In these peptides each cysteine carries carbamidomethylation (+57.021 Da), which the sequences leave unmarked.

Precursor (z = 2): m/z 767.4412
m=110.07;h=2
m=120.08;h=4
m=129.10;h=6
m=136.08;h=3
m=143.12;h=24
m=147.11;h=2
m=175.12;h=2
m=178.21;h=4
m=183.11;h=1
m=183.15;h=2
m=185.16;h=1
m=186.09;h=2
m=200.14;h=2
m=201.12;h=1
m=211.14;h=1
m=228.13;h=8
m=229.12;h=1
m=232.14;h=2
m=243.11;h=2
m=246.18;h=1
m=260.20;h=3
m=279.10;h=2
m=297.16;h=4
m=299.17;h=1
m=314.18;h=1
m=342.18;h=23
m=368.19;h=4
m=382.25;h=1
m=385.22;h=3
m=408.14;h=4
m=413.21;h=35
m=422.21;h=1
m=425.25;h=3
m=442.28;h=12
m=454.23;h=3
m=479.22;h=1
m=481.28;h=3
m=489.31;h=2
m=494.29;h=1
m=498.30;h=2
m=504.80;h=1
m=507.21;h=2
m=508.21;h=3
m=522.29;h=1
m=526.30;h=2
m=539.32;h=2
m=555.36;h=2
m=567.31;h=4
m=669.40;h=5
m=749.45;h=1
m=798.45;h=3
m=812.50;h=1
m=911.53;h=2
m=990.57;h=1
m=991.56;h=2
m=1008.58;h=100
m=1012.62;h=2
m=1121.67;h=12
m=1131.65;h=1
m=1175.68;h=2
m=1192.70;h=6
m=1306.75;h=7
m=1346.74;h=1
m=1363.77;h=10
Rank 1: unknown

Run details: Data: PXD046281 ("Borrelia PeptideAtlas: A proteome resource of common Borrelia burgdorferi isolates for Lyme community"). The sample was prepared from Borreliella burgdorferi. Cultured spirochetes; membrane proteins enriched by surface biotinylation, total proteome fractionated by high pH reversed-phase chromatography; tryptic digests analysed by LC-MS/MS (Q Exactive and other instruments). Sample conditions: run type: fraction series; strain: B31-5A4; extract: total proteome, high pH reversed-phase fractionation; fraction: fraction 8.